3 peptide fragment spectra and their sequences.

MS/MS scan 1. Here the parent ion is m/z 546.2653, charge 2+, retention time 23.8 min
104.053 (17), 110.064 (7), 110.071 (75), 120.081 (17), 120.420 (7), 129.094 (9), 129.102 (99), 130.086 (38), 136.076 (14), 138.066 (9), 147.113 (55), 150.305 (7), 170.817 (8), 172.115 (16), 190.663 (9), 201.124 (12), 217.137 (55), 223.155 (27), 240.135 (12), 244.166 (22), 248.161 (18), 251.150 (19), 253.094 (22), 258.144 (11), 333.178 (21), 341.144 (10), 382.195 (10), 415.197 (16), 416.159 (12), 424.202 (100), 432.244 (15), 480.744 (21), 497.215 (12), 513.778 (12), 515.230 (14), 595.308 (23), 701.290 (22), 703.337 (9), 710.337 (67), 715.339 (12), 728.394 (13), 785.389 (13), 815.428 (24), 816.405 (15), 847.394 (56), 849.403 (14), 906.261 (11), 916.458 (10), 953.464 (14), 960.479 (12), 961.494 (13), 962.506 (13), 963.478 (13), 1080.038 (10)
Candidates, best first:
1. MLHDYIGDK | highly likely, 95%
Formula: C48H74N12O15S; Mass error: +4.0 ppm; Backbone bonds with an ion: 6 of 8
Ion assignments:
424.20	y_7++
129.10	y_1-H2O
110.07	Imm-H
710.34	y_6
847.39	y_7
147.11	y_1
217.14	a_2
130.09	y_1-NH3
223.16	internal-LH-CO
595.31	y_5
253.09	internal-HD
480.74	y_8++
251.15	internal-LH
104.05	Imm-M
415.20	y_7-H2O++
432.24	y_4
136.08	Imm-Y
497.22	b_4
960.48	y_8
416.16	internal-HDY
382.20	b_3

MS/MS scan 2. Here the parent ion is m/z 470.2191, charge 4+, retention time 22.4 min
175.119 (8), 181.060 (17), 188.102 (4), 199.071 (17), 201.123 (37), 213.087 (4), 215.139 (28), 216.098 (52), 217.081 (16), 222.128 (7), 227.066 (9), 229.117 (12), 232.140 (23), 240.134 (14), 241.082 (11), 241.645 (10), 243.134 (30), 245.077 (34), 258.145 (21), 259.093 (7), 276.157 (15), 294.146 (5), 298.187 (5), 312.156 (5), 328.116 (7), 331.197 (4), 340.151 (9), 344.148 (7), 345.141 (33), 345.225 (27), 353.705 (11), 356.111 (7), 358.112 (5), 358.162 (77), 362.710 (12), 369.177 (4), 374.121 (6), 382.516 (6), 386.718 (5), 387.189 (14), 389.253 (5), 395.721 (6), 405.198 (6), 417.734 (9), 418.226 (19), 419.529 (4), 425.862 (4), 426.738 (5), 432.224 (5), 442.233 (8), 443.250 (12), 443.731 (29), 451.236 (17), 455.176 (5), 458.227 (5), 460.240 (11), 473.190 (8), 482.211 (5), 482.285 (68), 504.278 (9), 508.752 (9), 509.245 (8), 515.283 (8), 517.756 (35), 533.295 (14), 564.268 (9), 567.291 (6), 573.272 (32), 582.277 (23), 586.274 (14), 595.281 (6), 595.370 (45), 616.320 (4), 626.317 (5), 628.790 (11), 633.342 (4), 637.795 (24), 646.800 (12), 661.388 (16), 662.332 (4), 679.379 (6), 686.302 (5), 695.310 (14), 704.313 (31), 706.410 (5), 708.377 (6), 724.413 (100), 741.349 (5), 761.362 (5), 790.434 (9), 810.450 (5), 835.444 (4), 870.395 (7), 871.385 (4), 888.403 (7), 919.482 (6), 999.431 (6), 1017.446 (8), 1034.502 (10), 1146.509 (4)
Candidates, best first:
1. IEDVDEEEEEKKEEK | almost certain, 98%
Formula: C77H124N18O36; Mass error: +2.5 ppm; Backbone bonds with an ion: 8 of 14
Ion assignments:
358.16	b_3
243.13	b_2
215.14	a_2
258.15	y_2-H2O
451.24	y_7-H2O++
661.39	y_5
276.16	y_2
387.19	y_3-H2O
533.30	y_4
460.24	y_7++
340.15	b_3-H2O
790.43	y_6
515.28	y_4-H2O
473.19	internal-VDEE
356.11	internal-DEE-H2O
344.15	internal-EDV
374.12	internal-DEE
919.48	y_7
395.72	y_6++
405.20	y_3
386.72	y_6-H2O++
331.20	y_5++

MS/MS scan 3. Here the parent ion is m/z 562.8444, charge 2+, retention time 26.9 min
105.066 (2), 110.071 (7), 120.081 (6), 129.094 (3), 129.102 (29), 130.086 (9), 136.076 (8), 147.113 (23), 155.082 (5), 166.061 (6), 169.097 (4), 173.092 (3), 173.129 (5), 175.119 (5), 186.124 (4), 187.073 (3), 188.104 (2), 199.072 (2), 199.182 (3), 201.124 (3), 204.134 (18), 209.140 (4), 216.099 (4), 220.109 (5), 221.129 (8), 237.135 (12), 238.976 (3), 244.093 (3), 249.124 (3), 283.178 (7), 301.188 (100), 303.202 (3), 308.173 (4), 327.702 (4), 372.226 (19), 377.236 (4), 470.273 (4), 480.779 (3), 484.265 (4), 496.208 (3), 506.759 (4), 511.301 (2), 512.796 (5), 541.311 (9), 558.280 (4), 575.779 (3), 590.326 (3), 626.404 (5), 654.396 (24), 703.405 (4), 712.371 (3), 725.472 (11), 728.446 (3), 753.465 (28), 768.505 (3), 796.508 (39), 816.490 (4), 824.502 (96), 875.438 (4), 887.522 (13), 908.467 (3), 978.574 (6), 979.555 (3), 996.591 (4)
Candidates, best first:
1. RIAEAIVAPGK | highly likely, 95%
Formula: C50H89N15O14; Mass error: +2.6 ppm; Backbone bonds with an ion: 7 of 10
Ion assignments:
301.19	y_3
824.50	b_8
796.51	a_8
129.10	y_1-H2O
753.47	b_7
654.40	b_6
147.11	y_1
372.23	y_4
204.13	y_2
725.47	a_7
541.31	b_5
130.09	y_1-NH3
283.18	y_3-H2O
978.57	b_10
626.40	a_6
155.08	internal-PG
470.27	b_4
327.70	b_6++
186.12	y_2-H2O
169.10	internal-AP
377.24	b_7++

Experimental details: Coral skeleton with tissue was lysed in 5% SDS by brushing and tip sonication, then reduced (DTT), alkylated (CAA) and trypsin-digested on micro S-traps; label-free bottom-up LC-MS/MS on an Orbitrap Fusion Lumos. Experimental condition: organism: Pseudodiploria clivosa; material: coral nubbin (tissue with skeleton). Proteins were subjected to digestion with trypsin. Instrument | Orbitrap Fusion Lumos.